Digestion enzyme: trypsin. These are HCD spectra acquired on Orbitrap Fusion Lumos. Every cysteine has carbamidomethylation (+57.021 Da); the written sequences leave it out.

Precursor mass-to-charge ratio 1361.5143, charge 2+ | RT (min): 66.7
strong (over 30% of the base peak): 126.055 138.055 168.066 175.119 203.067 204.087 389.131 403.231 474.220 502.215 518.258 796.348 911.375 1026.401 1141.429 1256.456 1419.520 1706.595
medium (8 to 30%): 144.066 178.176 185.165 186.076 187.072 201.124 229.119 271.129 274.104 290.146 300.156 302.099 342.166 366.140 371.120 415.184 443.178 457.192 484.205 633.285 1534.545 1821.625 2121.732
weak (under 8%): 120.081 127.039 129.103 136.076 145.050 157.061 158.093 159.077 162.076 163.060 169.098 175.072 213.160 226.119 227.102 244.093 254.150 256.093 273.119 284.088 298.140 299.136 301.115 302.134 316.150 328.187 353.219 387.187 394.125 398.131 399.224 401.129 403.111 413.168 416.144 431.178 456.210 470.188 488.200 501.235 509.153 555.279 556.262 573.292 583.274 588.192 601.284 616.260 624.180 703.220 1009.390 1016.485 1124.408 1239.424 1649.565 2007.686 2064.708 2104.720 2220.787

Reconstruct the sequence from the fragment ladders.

The precursor's neutral mass is 2721.014 Da, given m/z 1361.5143 and charge 2+.

The y ladder begins at 19.018 (water plus a proton) and is read from the C-terminus:
y1 175.119: +156.101 = R
y2 290.146: +115.027 = D
y3 403.231: +113.085 = L/I
y4 518.258: +115.027 = D
y5 633.285: +115.027 = D
y6 796.348: +163.063 = Y
y7 911.375: +115.027 = D
y8 1026.401: +115.026 = D
y9 1141.429: +115.028 = D
y10 1256.456: +115.027 = D
y11 1419.520: +163.064 = Y
y12 1534.545: +115.025 = D
y13 1649.565: +115.020 = D
y14 1706.595: +57.030 = G
y15 1821.625: +115.030 = D
y 2007.686: +186.061 = perhaps W, or A + D, or E + G (order unknown)
y 2064.708: +57.022 = G
y 2121.732: +57.024 = G
y 2220.787: +99.055 = V
From the last y ion to the whole peptide (MH+): 501.23 = a stretch that the mass alone does not identify

b series, N-terminal residue first, counted from a proton (1.007):
b2 203.067: +202.060 = perhaps A + M, or D + S (order unknown)
b3 274.104: +71.037 = A
b4 389.131: +115.027 = D
b5 502.215: +113.084 = L/I
b6 601.284: +99.069 = V

From these steps alone: (202.060 Da)ADLVGG(186.061 Da)DGDDYDDDDYDDLDR. Leu and Ile weigh the same, so both are written L.

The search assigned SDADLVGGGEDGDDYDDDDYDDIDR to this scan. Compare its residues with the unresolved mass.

Gap 202.060 -> SD (202.059)
Gap 186.061 -> GE (186.064)
Its calculated mass is 2720.996 Da, and the precursor gives 2721.014.

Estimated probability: 99%
Annotated peaks:
389.13	b_4
796.35	y_6
175.12	y_1
518.26	y_4
403.23	y_3
911.38	y_7
502.22	b_5
1026.40	y_8
1141.43	y_9
1419.52	y_11
203.07	b_2
474.22	a_5
1706.60	y_14
1256.46	y_10
1534.55	y_12
274.10	b_3
2121.73	y_19
371.12	b_4-H2O
302.10	internal-DAD
484.21	b_5-H2O
633.29	y_5
300.16	internal-ADL
229.12	internal-DL
290.15	y_2
201.12	internal-DL-CO
187.07	internal-DA
415.18	internal-DADL
1821.63	y_15
185.17	internal-LV-CO
601.28	b_6
273.12	y_2-NH3
175.07	a_2
136.08	imm(Y)
2064.71	y_18
256.09	b_3-H2O
2007.69	y_17
583.27	b_6-H2O
301.12	internal-GGGE
159.08	internal-DA-CO
244.09	internal-GGE
1649.57	y_13
616.26	y_5-NH3
328.19	internal-DLV
2104.72	y_19-NH3
573.29	a_6
1124.41	y_9-NH3
213.16	internal-LV
403.11	internal-DGDD
2220.79	y_20
399.22	internal-ADLV
158.09	y_1-NH3
509.15	internal-DDYD
394.13	internal-DDY
1239.42	y_10-NH3
501.24	y_4-NH3